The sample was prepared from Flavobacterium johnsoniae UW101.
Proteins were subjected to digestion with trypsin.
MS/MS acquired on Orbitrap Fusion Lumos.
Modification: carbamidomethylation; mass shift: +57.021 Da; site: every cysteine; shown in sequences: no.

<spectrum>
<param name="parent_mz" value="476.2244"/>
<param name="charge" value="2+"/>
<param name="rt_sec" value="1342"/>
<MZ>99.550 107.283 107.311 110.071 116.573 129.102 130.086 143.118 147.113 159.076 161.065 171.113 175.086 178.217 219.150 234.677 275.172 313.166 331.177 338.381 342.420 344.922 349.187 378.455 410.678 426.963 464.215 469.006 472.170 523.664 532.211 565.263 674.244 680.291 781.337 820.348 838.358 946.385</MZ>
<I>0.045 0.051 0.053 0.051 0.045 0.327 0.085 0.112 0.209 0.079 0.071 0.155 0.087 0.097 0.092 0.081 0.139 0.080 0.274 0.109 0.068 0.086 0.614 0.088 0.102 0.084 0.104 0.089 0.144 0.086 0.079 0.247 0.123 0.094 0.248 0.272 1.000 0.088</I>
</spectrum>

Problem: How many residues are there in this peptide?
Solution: Length: 8 residues.

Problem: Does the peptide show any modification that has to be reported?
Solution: Yes. To report: oxidation on W7.

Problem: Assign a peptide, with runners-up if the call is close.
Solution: IGTDTDW[Oxidation]K
Confidence: probable

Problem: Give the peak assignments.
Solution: 129.102 [y1-H2O]; 130.086 [y1-NH3]; 143.118 [a2]; 147.113 [y1]; 159.076 [GT internal]; 171.113 [b2]; 331.177 [y2-H2O]; 349.187 [y2]; 410.678 [y7-H2O++]; 464.215 [y3]; 565.263 [y4]; 680.291 [y5]; 781.337 [y6]; 820.348 [y7-H2O]; 838.358 [y7]

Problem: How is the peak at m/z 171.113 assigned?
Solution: The signal at m/z 171.113 corresponds to b2, namely the first 2 residues (IG), charge 1+.